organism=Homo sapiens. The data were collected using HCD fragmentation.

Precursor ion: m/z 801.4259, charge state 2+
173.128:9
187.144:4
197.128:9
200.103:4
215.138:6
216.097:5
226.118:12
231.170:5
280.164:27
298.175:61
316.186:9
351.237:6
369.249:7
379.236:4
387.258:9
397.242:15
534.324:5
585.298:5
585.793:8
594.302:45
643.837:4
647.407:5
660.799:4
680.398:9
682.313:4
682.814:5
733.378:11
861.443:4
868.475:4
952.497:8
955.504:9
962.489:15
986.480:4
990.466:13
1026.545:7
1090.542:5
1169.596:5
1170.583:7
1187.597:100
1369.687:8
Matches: {"LTTVPQTQGQTTAQK": "almost certain"}
PTMs: none; Formula: C67H116N20O25; Monoisotopic mass: 1600.8420 Da; Precursor mass error: -3.0 ppm; Backbone bonds with an ion: 7 of 14; Source protein: Kinesin-like protein KIFC1 (KIFC1, Q9BW19); Precursor neutral mass: 1600.837 Da; Residues whose order the peaks leave open: L1-T2, G9-K15
Assigned peaks: y11 at 1187.597 | b3-H2O at 298.175 | y11^2 at 594.302 | y9 at 962.489 | b4-H2O at 397.242 | internal PQ at 226.118 | y7 at 733.378 | b2-H2O at 197.128 | b3 at 316.186 | y11-NH3^2 at 585.793 | b2 at 215.138 | y11-H2O^2 at 585.298 | y10 at 1090.542 | y11-H2O at 1169.596 | y12^2 at 643.837 | internal AQ at 200.103 | a2 at 187.144 | y8 at 861.443